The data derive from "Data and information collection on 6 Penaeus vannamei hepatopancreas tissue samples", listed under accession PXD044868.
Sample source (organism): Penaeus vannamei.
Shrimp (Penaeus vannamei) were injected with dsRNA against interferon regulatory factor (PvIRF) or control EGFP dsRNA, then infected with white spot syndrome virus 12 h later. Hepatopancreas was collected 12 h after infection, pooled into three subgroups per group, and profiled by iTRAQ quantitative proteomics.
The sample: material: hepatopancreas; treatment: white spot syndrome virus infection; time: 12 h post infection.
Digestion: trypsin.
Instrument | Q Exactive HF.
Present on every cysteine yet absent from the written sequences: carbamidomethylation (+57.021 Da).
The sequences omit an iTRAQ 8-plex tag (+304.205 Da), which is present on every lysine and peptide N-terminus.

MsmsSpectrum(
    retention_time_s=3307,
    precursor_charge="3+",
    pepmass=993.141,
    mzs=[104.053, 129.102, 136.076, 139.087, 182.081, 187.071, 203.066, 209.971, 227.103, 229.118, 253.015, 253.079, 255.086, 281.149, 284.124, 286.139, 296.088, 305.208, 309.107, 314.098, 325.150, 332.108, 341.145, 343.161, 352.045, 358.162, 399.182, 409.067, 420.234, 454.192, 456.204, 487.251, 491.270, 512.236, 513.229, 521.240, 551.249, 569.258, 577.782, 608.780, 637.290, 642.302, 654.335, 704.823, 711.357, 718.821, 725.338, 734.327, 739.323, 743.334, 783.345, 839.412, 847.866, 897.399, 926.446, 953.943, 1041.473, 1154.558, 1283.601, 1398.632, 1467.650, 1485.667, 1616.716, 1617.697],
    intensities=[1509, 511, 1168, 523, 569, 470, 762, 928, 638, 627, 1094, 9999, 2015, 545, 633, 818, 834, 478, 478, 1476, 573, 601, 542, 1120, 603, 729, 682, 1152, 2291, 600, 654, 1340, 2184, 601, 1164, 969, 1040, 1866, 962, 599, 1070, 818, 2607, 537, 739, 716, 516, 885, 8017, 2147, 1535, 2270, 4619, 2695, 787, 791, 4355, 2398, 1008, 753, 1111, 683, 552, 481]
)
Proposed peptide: MAHGDLDGDGYEEVIVAGYTIGEVY (0.90)
Molecular formula: C125[13C]7H197N30[15N]O45S; Share of listed intensity explained: 18%; Bond coverage: 9 of 24; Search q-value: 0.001; Source protein: VCBS repeat-containing protein (C7M84_000902, A0A423TV81); Measured neutral mass: 2976.401 Da; Termini: one end was not made by the enzyme
Annotated peaks: 182.081 [y1 +Y], 281.149 [y2 +V], 608.780 [b9++], 637.290 [b10++ +G], 718.821 [b11++ +Y], 783.345 [b12++ +E], 847.866 [b13++ +E], 897.399 [b14++ +V], 953.943 [b15++ +I], 104.053 [imm M], 136.076 [imm Y]